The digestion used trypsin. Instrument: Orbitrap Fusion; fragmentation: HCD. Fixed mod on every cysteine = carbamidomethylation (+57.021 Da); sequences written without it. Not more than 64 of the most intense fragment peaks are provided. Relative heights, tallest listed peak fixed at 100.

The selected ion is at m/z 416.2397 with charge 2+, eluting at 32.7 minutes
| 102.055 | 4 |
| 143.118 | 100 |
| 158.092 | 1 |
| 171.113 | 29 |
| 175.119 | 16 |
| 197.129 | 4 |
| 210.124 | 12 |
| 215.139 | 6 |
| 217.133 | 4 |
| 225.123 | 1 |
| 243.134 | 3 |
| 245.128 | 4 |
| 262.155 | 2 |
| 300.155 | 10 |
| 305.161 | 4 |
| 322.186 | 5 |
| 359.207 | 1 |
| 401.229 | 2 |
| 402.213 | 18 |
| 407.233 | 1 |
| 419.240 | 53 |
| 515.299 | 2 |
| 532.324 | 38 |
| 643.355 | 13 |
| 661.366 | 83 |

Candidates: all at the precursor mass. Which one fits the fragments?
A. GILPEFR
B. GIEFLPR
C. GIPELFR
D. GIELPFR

The answer is GIELPFR, option D.

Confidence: near certain
Peak labels:
102.06,Imm-E
143.12,a2
158.09,y1-NH3
171.11,b2
175.12,y1
215.14,int IE-CO
217.13,int PF-CO
225.12,int IE-H2O
243.13,int IE
245.13,int PF
300.16,b3
305.16,y2-NH3
322.19,y2
401.23,y3-H2O
402.21,y3-NH3
407.23,precursor-H2O++
419.24,y3
515.30,y4-NH3
532.32,y4
643.36,y5-H2O
661.37,y5